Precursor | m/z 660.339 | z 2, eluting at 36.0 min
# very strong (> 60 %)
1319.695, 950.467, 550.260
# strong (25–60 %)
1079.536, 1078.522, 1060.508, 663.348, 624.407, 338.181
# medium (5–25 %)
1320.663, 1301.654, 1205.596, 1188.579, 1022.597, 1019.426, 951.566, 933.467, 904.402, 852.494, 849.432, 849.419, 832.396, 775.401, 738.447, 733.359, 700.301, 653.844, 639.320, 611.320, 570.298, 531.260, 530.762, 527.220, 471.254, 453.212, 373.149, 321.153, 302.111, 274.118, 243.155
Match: LQQTWLPDYR
P(correct): 99%
Modified residues: none | Formula: C61H90N16O17 | Matched intensity: 52% | Species: Caulobacter vibrioides | Residues whose order the peaks leave open: L1-Q2, Y9-R10
Marked peaks: 321.153 = y2-NH3+, 338.181 = y2+, 453.212 = y3+, 471.254 = b4+, 530.762 = y8-H2O++, 531.260 = y8-NH3++, 550.260 = y4+, 639.320 = b5-H2O+, 663.348 = y5+, 832.396 = y6-NH3+, 849.419 = y6+, 950.467 = y7+, 1060.508 = y8-H2O+, 1078.522 = y8+, 1188.579 = y9-H2O+

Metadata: The sample is from Caulobacter vibrioides NA1000. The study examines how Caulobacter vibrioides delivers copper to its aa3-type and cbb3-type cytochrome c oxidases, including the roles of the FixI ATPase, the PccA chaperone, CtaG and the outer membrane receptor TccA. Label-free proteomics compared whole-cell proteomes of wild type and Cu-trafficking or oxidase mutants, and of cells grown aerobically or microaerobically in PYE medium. Sample conditions: strain: NA1000; material: whole cells. The digesting enzyme was trypsin. The peptides were measured on timsTOF Pro.